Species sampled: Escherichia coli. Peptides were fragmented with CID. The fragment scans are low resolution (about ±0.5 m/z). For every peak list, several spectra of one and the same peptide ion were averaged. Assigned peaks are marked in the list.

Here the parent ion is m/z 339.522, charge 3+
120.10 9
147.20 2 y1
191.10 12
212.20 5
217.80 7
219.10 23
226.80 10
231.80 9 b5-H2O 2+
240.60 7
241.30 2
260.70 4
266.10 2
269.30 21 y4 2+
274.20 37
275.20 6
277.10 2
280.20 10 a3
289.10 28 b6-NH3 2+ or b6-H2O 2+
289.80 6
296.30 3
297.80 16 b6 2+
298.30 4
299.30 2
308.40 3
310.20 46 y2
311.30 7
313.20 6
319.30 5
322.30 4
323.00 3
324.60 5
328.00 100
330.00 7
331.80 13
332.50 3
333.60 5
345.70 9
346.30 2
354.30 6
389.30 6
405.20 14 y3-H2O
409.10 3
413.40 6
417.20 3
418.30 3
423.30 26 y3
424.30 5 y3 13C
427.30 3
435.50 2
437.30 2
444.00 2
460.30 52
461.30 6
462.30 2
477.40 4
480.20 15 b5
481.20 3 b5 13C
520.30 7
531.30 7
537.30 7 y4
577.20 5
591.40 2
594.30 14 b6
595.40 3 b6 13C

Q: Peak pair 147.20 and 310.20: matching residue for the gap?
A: The interval measures 163.00 and matches tyrosine (Y), residue mass 163.06.

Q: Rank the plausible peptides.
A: IHGTANIYK
Conf.: firm, 98%
Runners-up: none